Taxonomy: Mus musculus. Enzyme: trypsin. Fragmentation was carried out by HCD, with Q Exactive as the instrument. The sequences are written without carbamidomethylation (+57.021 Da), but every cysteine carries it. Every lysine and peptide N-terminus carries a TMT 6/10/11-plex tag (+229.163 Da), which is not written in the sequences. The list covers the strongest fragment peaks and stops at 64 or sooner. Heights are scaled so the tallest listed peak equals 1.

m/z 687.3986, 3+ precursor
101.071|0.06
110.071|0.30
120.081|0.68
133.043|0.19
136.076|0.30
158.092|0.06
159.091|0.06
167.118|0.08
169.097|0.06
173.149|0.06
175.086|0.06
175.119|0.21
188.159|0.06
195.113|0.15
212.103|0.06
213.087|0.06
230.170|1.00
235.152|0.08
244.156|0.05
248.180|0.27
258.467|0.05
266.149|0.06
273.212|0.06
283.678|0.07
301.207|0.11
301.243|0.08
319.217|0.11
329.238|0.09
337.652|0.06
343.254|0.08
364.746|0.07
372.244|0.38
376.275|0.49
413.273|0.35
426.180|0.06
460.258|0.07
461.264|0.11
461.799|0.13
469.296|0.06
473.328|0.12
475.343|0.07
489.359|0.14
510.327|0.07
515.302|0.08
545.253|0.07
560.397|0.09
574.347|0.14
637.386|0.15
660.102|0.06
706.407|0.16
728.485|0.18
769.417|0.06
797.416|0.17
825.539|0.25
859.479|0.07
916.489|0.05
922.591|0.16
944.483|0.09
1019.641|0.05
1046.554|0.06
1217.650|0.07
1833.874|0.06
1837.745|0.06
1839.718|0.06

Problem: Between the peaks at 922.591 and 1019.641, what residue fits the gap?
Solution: A difference of 97.050 is observed; it matches proline (P), residue mass 97.053.

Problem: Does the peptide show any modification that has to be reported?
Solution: No, there is none to report.

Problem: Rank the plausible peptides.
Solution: AAPPACFPPPPPAALK
Probability correct: 0.99
Alternative assignments: none in contention

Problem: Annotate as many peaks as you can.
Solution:
immonium F: 120.08
immonium C(cam): 133.04
internal PP-CO: 167.12
internal AP: 169.10
internal PP: 195.11
cleaved tag: 230.17
internal APP: 266.15
a1: 273.21
b1: 301.21
y5++: 364.75
b2: 372.24
y1: 376.28
y6++: 413.27
internal PPAC: 426.18
internal PPPPA: 460.26
y7++: 461.80
b3: 469.30
y2: 489.36
y8++: 510.33
y3: 560.40
b5: 637.39
y5: 728.49
a6: 769.42
b6: 797.42
y6: 825.54
a7: 916.49
y7: 922.59
b7: 944.48
y8: 1019.64

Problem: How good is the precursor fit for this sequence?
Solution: That is an error of +2.2 ppm, since the calculated m/z is 687.3971.

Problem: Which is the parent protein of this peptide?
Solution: CCAAT/enhancer-binding protein beta (Cebpb, P28033), residues 118 to 133.